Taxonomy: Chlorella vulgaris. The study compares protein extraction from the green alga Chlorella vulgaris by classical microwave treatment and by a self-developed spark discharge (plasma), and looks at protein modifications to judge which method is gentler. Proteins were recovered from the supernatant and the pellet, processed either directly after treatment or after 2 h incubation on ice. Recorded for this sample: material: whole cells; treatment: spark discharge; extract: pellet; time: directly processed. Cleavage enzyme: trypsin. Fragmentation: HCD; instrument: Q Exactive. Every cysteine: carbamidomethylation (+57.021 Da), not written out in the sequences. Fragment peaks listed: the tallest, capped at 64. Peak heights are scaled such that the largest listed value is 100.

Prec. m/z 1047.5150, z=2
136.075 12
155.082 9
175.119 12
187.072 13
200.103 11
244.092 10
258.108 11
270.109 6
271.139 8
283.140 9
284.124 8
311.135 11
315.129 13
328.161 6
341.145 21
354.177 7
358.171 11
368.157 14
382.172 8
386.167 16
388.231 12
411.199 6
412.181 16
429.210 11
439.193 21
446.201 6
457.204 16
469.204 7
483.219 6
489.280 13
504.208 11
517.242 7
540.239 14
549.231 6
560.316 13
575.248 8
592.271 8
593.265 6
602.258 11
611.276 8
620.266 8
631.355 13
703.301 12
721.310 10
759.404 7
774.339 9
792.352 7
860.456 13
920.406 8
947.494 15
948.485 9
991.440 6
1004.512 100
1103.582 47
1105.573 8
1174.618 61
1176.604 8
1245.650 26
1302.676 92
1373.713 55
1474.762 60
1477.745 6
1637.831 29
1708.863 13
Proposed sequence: AGEGAAYTAGAAVGSTQAATGGVR [99%]
Modifications: none; Formula: C86H140N28O33; Precursor mass error: +0.8 ppm; Share of listed intensity explained: 79%; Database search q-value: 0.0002; Organism: Chlorella vulgaris; Order not shown by the fragments: A1-E3, G21-V23
Peak labels: y1 +R (175.119); y4 +GGV (388.231); y5 +T (489.280); y6 +A (560.316); y7 +A (631.355); y8 +Q (759.404); y9 +T (860.456); y10 +S (947.494); y11 +G (1004.512); y12 +V (1103.582); y13 +A (1174.618); y14 +A (1245.650); y15 +G (1302.676); y16 +A (1373.713); y17 +T (1474.762); y18 +Y (1637.831); y19 +A (1708.863); b3 +AGE (258.108); b4 +G (315.129); b5 +A (386.167); b6 +A (457.204); b7 +Y (620.266); b8 +T (721.310); b9 +A (792.352); b11 +GA (920.406); b12 +A (991.440); b5-H2O (368.157); b6-H2O (439.193); b7-H2O (602.258); b8-H2O (703.301); b9-H2O (774.339); a5 (358.171); a6 (429.210); a7 (592.271); internal GE (187.072); internal QA (200.103); internal GEG (244.092); internal QAA (271.139); imm Y (136.075)